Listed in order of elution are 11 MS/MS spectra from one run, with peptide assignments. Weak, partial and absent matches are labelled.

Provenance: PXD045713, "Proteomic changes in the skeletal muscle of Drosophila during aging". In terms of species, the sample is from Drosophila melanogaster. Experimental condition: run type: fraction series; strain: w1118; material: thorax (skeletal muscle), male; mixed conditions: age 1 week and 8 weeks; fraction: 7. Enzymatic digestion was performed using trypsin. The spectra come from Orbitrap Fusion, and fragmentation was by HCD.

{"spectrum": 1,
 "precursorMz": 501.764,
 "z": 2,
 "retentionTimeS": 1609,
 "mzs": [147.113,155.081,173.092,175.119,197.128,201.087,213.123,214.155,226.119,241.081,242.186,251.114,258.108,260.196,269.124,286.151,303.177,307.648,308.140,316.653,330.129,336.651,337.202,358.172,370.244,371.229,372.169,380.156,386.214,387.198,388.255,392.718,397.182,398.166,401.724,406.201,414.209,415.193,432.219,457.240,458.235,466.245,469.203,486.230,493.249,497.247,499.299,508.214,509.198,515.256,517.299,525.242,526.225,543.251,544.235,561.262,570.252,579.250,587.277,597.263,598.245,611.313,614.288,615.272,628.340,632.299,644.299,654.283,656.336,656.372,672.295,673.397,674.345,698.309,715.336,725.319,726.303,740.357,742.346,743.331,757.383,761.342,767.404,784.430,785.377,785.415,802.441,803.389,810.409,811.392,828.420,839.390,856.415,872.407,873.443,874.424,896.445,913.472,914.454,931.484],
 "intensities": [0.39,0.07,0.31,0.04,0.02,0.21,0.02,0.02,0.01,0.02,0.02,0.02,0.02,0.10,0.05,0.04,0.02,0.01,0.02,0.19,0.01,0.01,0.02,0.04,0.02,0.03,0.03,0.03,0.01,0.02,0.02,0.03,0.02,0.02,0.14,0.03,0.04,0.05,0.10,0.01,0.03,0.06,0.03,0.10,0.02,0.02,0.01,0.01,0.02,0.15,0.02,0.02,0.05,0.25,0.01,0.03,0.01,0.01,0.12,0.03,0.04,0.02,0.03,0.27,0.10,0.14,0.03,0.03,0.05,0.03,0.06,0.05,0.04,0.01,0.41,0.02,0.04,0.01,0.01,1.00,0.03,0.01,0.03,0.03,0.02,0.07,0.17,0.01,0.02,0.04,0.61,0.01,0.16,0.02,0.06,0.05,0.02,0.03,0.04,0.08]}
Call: no reliable match

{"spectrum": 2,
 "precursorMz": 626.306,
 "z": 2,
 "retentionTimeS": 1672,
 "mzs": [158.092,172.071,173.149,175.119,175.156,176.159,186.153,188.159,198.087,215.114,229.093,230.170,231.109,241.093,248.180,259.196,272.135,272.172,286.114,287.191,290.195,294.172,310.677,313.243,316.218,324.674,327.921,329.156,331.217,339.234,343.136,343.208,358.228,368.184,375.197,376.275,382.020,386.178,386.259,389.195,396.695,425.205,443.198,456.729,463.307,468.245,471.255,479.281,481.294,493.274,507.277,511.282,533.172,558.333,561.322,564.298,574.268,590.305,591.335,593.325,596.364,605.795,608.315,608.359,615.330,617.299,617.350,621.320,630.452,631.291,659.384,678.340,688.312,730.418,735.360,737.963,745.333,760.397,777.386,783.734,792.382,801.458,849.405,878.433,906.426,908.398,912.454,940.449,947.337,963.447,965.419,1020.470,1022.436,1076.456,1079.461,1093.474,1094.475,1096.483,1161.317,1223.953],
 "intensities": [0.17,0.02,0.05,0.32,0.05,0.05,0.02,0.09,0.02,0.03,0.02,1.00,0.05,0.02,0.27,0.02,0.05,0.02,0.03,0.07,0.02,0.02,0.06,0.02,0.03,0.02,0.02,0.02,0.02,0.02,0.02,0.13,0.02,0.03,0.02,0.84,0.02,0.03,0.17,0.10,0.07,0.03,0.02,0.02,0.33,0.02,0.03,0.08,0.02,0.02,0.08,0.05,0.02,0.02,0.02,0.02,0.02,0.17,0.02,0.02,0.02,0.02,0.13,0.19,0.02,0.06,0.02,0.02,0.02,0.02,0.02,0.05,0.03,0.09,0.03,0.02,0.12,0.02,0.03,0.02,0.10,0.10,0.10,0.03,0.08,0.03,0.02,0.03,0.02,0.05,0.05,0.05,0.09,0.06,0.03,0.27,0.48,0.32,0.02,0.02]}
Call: [TMT6plex]-GYNNGNNNR
P(correct): 0.90
Other possibilities: none found
Theoretical neutral mass: 1250.5955 Da
Fragment ions:
| m/z | ion |
|---|---|
| 158.092 | y1-NH3 |
| 175.119 | y1 |
| 230.170 | whole tag |
| 259.196 | a1 |
| 272.135 | y2-NH3 |
| 287.191 | b1 |
| 386.178 | y3-NH3 |
| 564.298 | b3 |
| 574.268 | y5 |
| 617.299 | prec-H2O(2+) |
| 678.340 | b4 |
| 688.312 | y6 |
| 735.360 | b5 |
| 849.405 | b6 |
| 963.447 | b7 |
| 965.419 | y8 |

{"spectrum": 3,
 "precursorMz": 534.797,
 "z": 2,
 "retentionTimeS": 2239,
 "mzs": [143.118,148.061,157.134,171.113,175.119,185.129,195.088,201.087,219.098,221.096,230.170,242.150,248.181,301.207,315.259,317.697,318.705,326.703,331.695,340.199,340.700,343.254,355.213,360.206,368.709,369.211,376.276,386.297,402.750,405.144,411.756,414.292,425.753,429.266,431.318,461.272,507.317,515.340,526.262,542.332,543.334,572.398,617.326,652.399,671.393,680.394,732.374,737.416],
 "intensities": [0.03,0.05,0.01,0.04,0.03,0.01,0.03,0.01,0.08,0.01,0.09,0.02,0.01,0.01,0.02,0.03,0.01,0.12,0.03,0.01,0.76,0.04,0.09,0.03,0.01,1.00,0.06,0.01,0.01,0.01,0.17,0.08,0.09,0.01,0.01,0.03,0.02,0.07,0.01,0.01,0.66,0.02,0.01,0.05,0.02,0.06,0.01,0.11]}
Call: [TMT6plex]-LAEHGLAE
P(correct): 0.95
Other possibilities: none found
Theoretical neutral mass: 1067.5814 Da
Fragment ions:
| m/z | ion |
|---|---|
| 143.118 | int(GL-CO) |
| 148.061 | y1 |
| 157.134 | int(LA-CO) |
| 171.113 | int(GL) |
| 185.129 | int(LA) |
| 195.088 | int(HG) |
| 201.087 | y2-H2O |
| 219.098 | y2 |
| 230.170 | whole tag |
| 242.150 | int(GLA) |
| 315.259 | a1 |
| 331.695 | b4-H2O(2+) |
| 340.700 | b4(2+) |
| 343.254 | b1 |
| 360.206 | b5-H2O(2+) |
| 369.211 | b5(2+) |
| 386.297 | a2 |
| 414.292 | b2 |
| 425.753 | b6(2+) |
| 461.272 | b7(2+) |
| 515.340 | a3 |
| 526.262 | y5 |
| 543.334 | b3 |
| 652.399 | a4 |
| 680.394 | b4 |
| 737.416 | b5 |

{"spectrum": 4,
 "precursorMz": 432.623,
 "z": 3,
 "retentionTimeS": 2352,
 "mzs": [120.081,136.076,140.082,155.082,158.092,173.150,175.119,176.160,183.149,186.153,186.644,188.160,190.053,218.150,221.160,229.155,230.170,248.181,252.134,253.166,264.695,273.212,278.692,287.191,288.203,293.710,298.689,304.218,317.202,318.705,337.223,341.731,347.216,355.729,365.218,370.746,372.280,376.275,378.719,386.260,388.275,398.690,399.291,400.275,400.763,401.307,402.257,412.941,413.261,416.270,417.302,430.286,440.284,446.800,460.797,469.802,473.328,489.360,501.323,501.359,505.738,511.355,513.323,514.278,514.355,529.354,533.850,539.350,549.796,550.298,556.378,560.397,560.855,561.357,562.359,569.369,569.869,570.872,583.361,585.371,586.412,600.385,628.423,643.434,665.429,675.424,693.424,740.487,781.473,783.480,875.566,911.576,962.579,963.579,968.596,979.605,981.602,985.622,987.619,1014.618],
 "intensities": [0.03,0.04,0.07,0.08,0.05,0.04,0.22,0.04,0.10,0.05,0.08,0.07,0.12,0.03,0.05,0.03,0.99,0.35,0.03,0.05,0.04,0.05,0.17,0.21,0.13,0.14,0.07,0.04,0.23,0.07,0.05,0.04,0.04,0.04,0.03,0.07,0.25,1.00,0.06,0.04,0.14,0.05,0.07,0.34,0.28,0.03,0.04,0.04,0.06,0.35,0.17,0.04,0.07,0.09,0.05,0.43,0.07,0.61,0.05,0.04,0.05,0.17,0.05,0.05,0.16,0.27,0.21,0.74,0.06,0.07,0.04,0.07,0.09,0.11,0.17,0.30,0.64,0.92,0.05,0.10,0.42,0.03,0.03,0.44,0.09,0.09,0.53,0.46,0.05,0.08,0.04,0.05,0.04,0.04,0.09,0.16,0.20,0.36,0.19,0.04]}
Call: unidentified

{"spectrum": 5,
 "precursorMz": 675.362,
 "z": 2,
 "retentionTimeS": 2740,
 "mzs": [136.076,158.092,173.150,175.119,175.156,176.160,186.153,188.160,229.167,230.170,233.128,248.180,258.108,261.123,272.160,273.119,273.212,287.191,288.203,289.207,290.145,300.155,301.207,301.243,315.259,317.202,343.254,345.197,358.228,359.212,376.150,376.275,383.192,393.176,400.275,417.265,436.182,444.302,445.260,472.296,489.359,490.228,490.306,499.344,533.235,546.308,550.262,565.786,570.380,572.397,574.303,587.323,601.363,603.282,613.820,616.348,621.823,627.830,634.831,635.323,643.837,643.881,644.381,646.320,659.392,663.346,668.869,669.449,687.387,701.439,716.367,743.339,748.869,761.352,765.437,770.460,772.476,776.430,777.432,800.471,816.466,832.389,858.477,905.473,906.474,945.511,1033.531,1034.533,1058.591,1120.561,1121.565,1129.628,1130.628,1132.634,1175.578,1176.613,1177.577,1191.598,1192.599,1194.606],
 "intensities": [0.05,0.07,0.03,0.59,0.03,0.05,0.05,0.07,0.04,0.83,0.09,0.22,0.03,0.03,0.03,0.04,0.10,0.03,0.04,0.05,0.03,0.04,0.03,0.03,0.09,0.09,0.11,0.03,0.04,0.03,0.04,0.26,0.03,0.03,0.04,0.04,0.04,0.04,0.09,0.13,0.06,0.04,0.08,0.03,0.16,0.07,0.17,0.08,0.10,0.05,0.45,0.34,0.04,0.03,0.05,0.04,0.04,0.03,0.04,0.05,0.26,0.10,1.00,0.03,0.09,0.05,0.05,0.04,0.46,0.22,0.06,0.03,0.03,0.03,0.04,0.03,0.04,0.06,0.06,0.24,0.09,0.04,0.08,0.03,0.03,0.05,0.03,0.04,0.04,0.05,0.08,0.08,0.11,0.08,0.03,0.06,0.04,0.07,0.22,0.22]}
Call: [TMT6plex]-SQEIIPYDR
P(correct): 0.85
Other possibilities: none found
Theoretical neutral mass: 1348.7190 Da
Fragment ions:
| m/z | ion |
|---|---|
| 136.076 | Y immonium |
| 158.092 | y1-NH3 |
| 175.119 | y1 |
| 230.170 | whole tag |
| 273.119 | y2-NH3 |
| 289.207 | a1 |
| 290.145 | y2 |
| 317.202 | b1 |
| 376.150 | int(PYD) |
| 417.265 | a2 |
| 436.182 | y3-NH3 |
| 445.260 | b2 |
| 533.235 | y4-NH3 |
| 546.308 | a3 |
| 550.262 | y4 |
| 574.303 | b3 |
| 646.320 | y5-NH3 |
| 659.392 | a4 |
| 663.346 | y5 |
| 687.387 | b4 |
| 772.476 | a5 |
| 776.430 | y6 |
| 800.471 | b5 |
| 905.473 | y7 |
| 906.474 | y7 isotope |
| 1033.531 | y8 |
| 1034.533 | y8 isotope |

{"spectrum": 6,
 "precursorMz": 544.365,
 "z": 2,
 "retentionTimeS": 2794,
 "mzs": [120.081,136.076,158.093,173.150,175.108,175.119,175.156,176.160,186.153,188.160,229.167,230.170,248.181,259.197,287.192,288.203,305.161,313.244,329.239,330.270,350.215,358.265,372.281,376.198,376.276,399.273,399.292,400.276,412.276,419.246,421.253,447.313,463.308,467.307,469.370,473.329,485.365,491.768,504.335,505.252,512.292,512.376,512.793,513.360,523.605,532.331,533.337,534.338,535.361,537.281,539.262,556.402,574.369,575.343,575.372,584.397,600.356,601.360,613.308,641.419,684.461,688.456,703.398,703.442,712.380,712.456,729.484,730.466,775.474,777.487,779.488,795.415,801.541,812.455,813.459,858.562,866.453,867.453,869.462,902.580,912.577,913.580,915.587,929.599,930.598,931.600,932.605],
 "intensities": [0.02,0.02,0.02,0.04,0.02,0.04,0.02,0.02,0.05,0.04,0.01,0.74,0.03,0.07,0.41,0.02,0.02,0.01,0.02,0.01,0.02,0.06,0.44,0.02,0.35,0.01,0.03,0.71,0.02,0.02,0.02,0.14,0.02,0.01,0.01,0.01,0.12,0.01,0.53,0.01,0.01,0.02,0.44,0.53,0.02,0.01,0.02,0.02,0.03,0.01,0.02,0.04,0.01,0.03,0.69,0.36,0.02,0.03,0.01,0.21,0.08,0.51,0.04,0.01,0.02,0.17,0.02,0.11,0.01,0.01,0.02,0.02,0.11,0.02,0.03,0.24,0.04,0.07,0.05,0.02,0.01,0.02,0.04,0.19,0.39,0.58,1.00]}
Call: no reliable match

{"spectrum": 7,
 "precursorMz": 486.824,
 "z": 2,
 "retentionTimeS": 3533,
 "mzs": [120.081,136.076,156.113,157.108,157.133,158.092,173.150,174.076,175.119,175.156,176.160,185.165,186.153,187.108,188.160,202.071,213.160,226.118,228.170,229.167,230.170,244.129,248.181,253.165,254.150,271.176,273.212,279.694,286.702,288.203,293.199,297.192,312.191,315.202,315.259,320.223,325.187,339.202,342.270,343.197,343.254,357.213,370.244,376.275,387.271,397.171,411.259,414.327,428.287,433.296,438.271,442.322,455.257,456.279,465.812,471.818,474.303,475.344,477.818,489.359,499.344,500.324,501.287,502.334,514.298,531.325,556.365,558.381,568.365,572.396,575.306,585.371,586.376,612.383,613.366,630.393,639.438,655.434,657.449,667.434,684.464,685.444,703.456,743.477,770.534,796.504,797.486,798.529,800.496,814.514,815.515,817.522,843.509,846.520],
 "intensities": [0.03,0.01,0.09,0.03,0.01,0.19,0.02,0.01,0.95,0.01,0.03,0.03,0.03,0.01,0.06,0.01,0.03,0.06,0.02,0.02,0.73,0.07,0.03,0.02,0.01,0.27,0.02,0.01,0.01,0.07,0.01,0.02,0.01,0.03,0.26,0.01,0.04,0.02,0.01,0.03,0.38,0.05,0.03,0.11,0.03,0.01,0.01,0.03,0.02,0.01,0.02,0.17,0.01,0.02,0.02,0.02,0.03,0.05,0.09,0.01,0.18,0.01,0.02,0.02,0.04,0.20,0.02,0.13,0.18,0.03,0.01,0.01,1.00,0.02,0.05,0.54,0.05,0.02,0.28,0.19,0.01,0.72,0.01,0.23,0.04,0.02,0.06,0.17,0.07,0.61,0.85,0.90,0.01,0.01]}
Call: [TMT6plex]-IVGSVLR
P(correct): 0.90
Other possibilities: none found
Theoretical neutral mass: 971.6331 Da
Fragment ions:
| m/z | ion |
|---|---|
| 157.108 | y1-H2O |
| 158.092 | y1-NH3 |
| 175.119 | y1 |
| 185.165 | int(VL-CO) |
| 187.108 | int(SV) |
| 213.160 | int(VL) |
| 226.118 | int(VGS-H2O) |
| 230.170 | whole tag |
| 244.129 | int(VGS) |
| 271.176 | y2-NH3 |
| 288.203 | y2 |
| 315.259 | a1 |
| 343.197 | int(VGSV) |
| 343.254 | b1 |
| 357.213 | int(GSVL) |
| 370.244 | y3-NH3 |
| 387.271 | y3 |
| 414.327 | a2 |
| 442.322 | b2 |
| 474.303 | y4 |
| 477.818 | prec-H2O(2+) |
| 499.344 | b3 |
| 514.298 | y5-NH3 |
| 531.325 | y5 |
| 558.381 | a4 |
| 568.365 | b4-H2O |
| 586.376 | b4 |
| 612.383 | y6-H2O |
| 613.366 | y6-NH3 |
| 630.393 | y6 |
| 657.449 | a5 |
| 667.434 | b5-H2O |
| 685.444 | b5 |
| 770.534 | a6 |
| 798.529 | b6 |

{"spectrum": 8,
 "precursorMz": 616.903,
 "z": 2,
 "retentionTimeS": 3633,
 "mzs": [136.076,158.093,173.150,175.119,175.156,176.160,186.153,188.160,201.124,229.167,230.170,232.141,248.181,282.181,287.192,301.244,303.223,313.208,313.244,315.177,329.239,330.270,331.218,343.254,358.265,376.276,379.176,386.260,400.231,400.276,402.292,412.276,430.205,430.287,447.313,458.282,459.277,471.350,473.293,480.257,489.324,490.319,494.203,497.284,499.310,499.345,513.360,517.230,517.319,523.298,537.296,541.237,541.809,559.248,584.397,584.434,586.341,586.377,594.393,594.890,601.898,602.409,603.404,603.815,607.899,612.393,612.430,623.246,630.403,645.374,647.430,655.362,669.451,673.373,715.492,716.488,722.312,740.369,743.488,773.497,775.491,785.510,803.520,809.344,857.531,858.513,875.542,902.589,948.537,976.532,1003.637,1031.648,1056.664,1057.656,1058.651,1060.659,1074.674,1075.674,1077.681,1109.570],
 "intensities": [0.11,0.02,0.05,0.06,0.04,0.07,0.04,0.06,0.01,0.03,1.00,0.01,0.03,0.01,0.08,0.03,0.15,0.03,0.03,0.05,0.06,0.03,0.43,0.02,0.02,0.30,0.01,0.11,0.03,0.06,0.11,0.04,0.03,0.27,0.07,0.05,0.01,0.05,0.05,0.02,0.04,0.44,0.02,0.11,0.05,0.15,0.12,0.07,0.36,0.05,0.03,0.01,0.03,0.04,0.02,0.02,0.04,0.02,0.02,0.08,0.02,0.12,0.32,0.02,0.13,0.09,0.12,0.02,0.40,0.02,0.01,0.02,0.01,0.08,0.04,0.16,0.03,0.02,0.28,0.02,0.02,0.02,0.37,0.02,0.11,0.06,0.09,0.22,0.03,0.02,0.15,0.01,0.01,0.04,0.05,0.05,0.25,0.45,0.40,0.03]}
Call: [TMT6plex]-TVSLINK[TMT6plex]
P(correct): 0.75
Other possibilities: [TMT6plex]-TVSILNK[TMT6plex], 0.20
Fragment ions for the first candidate:
| m/z | ion |
|---|---|
| 201.124 | int(SL) |
| 230.170 | whole tag |
| 303.223 | a1 |
| 331.218 | b1 |
| 358.265 | y1-H2O |
| 376.276 | y1 |
| 402.292 | a2 |
| 412.276 | b2-H2O |
| 430.287 | b2 |
| 473.293 | y2-NH3 |
| 489.324 | a3 |
| 490.319 | y2 |
| 499.310 | b3-H2O |
| 517.319 | b3 |
| 586.377 | y3-NH3 |
| 602.409 | a4 |
| 603.404 | y3 |
| 607.899 | prec-H2O(2+) |
| 612.393 | b4-H2O |
| 630.403 | b4 |
| 715.492 | a5 |
| 716.488 | y4 |
| 743.488 | b5 |
| 785.510 | y5-H2O |
| 803.520 | y5 |
| 857.531 | b6 |
| 902.589 | y6 |

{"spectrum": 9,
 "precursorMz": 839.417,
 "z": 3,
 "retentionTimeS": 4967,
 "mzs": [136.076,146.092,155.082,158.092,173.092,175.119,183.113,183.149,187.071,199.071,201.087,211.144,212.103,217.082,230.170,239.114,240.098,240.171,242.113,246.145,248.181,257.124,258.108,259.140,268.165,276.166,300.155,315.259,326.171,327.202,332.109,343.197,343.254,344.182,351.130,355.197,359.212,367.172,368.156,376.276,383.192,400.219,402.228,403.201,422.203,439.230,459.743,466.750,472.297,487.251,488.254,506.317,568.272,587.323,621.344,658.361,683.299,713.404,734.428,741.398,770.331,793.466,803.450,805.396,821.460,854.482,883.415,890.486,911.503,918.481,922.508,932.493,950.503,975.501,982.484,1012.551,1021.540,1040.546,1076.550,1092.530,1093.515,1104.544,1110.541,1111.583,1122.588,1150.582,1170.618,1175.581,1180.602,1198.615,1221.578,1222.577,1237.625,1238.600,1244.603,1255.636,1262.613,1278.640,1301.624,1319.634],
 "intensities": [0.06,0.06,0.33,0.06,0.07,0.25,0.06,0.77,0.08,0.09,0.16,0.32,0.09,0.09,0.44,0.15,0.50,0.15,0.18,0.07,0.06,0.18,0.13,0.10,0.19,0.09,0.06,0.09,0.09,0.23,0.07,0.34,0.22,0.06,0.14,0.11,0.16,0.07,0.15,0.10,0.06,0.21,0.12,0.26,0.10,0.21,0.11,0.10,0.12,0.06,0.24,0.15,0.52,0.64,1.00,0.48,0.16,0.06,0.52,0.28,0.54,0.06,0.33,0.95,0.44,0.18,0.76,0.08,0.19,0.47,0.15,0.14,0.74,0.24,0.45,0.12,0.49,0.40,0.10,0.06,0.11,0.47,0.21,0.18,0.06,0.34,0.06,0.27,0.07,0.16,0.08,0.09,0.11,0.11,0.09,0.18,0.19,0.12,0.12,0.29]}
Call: [TMT6plex]-LYDLSEAEQQQVLSDEYTR
P(correct): 0.99
Other possibilities: none found
Theoretical neutral mass: 2515.2281 Da
Fragment ions:
| m/z | ion |
|---|---|
| 136.076 | Y immonium |
| 158.092 | y1-NH3 |
| 175.119 | y1 |
| 230.170 | whole tag |
| 259.140 | y2-NH3 |
| 276.166 | y2 |
| 315.259 | a1 |
| 332.109 | int(SDE) |
| 343.254 | b1 |
| 422.203 | y3-NH3 |
| 439.230 | y3 |
| 506.317 | b2 |
| 568.272 | y4 |
| 621.344 | b3 |
| 683.299 | y5 |
| 734.428 | b4 |
| 770.331 | y6 |
| 793.466 | a5 |
| 803.450 | b5-H2O |
| 821.460 | b5 |
| 883.415 | y7 |
| 922.508 | a6 |
| 932.493 | b6-H2O |
| 950.503 | b6 |
| 982.484 | y8 |
| 1021.540 | b7 |
| 1092.530 | y9-H2O |
| 1093.515 | y9-NH3 |
| 1110.541 | y9 |
| 1122.588 | a8 |
| 1150.582 | b8 |
| 1221.578 | y10-NH3 |
| 1222.577 | y10-NH3 isotope |
| 1238.600 | y10 |
| 1278.640 | b9 |

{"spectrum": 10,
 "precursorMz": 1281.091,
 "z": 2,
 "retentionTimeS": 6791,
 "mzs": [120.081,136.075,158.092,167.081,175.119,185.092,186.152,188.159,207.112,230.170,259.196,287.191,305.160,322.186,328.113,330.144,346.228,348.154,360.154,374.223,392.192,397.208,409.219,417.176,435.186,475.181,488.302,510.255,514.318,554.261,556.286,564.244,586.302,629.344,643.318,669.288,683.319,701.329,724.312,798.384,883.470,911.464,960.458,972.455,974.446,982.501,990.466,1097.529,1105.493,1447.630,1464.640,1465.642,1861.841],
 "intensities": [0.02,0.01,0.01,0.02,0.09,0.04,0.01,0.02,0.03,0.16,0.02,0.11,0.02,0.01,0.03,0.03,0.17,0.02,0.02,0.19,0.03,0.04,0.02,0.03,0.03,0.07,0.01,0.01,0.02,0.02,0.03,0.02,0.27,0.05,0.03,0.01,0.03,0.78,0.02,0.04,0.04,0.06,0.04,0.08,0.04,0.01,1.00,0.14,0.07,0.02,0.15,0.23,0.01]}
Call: [TMT6plex]-GSPDDPLADPFDDPSYSFSFR
P(correct): 0.99
Other possibilities: none found
Theoretical neutral mass: 2560.1597 Da
Fragment ions:
| m/z | ion |
|---|---|
| 120.081 | F immonium |
| 136.075 | Y immonium |
| 158.092 | y1-NH3 |
| 167.081 | int(SP-H2O) |
| 175.119 | y1 |
| 185.092 | int(SP) |
| 230.170 | whole tag |
| 259.196 | a1 |
| 287.191 | b1 |
| 305.160 | y2-NH3 |
| 322.186 | y2 |
| 328.113 | int(PDD) |
| 330.144 | int(PSY-H2O) |
| 346.228 | a2 |
| 348.154 | int(PSY) |
| 360.154 | int(DPF) |
| 374.223 | b2 |
| 392.192 | y3-NH3 |
| 397.208 | int(DPLA) |
| 409.219 | y3 |
| 435.186 | int(PSYS) |
| 475.181 | int(DPFD) |
| 556.286 | y4 |
| 586.302 | b4 |
| 643.318 | y5 |
| 669.288 | int(PSYSFS) |
| 683.319 | b5-H2O |
| 701.329 | b5 |
| 724.312 | y12-NH3(2+) |
| 798.384 | b6 |
| 883.470 | a7 |
| 911.464 | b7 |
| 972.455 | y8-H2O |
| 982.501 | b8 |
| 990.466 | y8 |
| 1097.529 | b9 |
| 1105.493 | y9 |
| 1464.640 | y12 |
| 1465.642 | y12 isotope |

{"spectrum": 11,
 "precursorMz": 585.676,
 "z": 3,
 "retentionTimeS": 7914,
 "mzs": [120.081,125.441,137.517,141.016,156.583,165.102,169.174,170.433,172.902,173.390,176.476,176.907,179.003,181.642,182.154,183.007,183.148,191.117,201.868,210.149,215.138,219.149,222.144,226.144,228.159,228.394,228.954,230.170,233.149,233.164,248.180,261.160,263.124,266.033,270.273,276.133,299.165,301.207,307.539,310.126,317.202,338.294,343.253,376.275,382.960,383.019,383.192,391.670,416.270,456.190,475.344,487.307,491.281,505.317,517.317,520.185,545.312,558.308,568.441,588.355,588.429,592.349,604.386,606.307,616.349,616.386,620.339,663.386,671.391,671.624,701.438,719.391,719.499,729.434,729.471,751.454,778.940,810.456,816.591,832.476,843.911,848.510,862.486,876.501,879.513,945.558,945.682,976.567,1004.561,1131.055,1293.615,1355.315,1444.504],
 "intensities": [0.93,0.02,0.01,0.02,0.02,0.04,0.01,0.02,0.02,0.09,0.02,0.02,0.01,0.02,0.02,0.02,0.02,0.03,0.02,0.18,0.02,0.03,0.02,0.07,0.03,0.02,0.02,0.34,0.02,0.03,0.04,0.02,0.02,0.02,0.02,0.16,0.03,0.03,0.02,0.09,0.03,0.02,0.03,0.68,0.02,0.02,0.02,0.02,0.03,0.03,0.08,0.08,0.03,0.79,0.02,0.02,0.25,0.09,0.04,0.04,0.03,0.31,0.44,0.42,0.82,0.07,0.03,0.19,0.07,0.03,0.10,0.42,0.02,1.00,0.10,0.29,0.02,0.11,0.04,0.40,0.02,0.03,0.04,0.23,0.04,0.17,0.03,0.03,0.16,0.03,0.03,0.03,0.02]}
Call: [TMT6plex]-SVEALFQFVEK[TMT6plex]
P(correct): 0.99
Other possibilities: none found
Theoretical neutral mass: 1754.0020 Da
Fragment ions:
| m/z | ion |
|---|---|
| 120.081 | F immonium |
| 230.170 | whole tag |
| 233.164 | int(LF-CO) |
| 261.160 | int(LF) |
| 276.133 | int(FQ) |
| 317.202 | b1 |
| 376.275 | y1 |
| 416.270 | b2 |
| 487.307 | y2-H2O |
| 505.317 | y2 |
| 517.317 | a3 |
| 545.312 | b3 |
| 588.355 | a4 |
| 604.386 | y3 |
| 616.349 | b4 |
| 701.438 | a5 |
| 729.434 | b5 |
| 751.454 | y4 |
| 848.510 | a6 |
| 862.486 | y5-NH3 |
| 876.501 | b6 |
| 879.513 | y5 |
| 976.567 | a7 |
| 1004.561 | b7 |